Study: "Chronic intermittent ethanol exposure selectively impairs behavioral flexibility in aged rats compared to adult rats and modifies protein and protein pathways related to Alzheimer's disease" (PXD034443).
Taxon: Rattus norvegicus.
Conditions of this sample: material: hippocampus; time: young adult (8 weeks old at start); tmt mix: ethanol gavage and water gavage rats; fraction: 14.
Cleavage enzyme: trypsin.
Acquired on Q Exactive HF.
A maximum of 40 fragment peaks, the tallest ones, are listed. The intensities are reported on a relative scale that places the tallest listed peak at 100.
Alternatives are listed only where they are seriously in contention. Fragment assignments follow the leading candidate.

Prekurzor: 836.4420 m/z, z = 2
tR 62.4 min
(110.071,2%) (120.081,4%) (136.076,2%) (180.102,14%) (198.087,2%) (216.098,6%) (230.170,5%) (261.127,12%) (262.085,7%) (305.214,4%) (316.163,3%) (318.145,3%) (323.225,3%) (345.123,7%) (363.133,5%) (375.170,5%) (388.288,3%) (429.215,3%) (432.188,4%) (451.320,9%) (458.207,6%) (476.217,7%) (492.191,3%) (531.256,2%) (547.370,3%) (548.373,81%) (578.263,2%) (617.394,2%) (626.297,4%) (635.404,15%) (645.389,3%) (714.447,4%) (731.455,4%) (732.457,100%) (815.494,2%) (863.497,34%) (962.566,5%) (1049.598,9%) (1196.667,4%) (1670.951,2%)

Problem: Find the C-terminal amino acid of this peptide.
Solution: K = lysine.

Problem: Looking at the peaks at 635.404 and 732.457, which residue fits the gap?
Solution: It works out to 97.053, which fits proline (P) (residue mass 97.053).

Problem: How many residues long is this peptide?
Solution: Its length is 12 residues.

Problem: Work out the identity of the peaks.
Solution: 451.32 y1 +K(+304.21) | 548.37 y2 +P | 635.40 y3 +S | 732.46 y4 +P | 863.50 y5 +M | 962.57 y6 +V | 1049.60 y7 +S | 1196.67 y8 +F | 261.13 b2 +IM(+15.99) | 375.17 b3 +N | 476.22 b4 +T | 617.39 y3-18 | 714.45 y4-18 | 458.21 b4-18 | 198.09 int NT-18 | 216.10 int NT | 262.09 int M(+15.99)N | 345.12 int M(+15.99)NT-18 | 363.13 int M(+15.99)NT | 120.08 Imm-F | 305.21 cleaved tag

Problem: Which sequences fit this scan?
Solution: IM(+15.99)NTFSVMPSPK(+304.21) 0.99